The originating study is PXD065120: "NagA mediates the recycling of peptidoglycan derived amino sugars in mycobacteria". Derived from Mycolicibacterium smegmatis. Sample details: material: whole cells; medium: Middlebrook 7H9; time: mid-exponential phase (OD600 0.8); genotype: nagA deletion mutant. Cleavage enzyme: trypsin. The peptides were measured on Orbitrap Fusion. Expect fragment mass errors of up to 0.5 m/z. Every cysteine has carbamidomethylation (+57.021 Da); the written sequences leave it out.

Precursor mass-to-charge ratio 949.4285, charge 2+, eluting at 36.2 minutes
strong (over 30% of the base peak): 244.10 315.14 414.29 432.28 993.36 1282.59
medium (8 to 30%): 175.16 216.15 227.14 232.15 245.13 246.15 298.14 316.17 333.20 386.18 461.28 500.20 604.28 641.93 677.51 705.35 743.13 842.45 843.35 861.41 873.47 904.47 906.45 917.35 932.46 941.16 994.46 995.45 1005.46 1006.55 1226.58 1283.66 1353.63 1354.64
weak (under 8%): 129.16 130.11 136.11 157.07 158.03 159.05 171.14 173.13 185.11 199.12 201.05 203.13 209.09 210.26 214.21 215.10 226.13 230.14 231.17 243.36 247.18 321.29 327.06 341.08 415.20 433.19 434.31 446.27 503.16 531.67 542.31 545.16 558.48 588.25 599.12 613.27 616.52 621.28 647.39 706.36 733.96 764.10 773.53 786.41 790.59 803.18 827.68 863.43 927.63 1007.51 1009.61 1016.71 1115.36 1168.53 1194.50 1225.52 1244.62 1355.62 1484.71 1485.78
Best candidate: NEAVMAGGYYHTGDVASR - almost certain, 99%
Modifications: none
Precursor error: -0.0 ppm
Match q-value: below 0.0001
Protein: AMP-dependent synthetase and ligase (MSMEG_5650, A0R3Z5)
Residues: 410-427
Measured neutral mass: 1896.842 Da
Stretches of unproven order: N1-E2, G13-D14, A16-S17
Peaks accounted for:
mz,ion
315.14,b3+
244.10,b2+
432.28,y4+
414.29,b4+
1282.59,y12+
1283.66,y12+ isotope
1353.63,y13+
175.16,y1+
842.45,y8+
1354.64,y13+ isotope
705.35,y7+
641.93,y12++
843.35,y8+ isotope
743.13,y14++
1005.46,y9+
604.28,y6+
677.51,y13++
216.15,a2+
298.14,b3-NH3+
227.14,b2-NH3+
386.18,a4+
333.20,y3+
706.36,y7+ isotope
545.16,b5+
433.19,y4+ isotope
226.13,b2-H2O+
1168.53,y10+
588.25,a6+
1484.71,y14+
613.27,y11++
136.11,immonium Y
1225.52,y11+
158.03,y1-NH3+
157.07,y1-H2O+